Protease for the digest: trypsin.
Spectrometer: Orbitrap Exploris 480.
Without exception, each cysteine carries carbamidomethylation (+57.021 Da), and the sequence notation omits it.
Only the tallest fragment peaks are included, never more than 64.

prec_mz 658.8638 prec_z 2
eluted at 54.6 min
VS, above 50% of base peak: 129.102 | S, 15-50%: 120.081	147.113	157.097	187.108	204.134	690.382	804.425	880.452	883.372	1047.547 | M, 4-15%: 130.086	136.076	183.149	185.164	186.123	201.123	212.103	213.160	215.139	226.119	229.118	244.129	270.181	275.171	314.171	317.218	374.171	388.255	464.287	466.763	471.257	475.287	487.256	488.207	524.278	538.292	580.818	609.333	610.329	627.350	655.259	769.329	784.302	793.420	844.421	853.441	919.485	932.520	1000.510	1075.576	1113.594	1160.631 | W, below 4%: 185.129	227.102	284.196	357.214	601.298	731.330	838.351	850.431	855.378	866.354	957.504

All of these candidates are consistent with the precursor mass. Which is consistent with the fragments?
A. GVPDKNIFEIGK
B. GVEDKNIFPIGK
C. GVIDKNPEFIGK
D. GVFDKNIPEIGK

Choice C, GVIDKNPEFIGK.

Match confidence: almost certain, 99%
Ion assignments: y1 (147.11), y2 (204.13), y3 (317.22), y4 (464.29), y6 (690.38), y7 (804.43), y8 (932.52), y8^2 (466.76), y9 (1047.55), y9^2 (524.28), y10 (1160.63), y10^2 (580.82), b2 (157.10), b3 (270.18), b6 (627.35), b8 (853.44), b9 (1000.51), b10 (1113.59), y1-NH3 (130.09), y2-H2O (186.12), y2-NH3 (187.11), b6-H2O (609.33), a2 (129.10), int(VI-CO) (185.16), int(ID-CO) (201.12), int(NP) (212.10), int(VI) (213.16), int(PE) (227.10), int(ID) (229.12), int(DK) (244.13), int(IDK) (357.21), int(PEF) (374.17), int(IDKN) (471.26), int(PEFI) (487.26), Imm-F (120.08)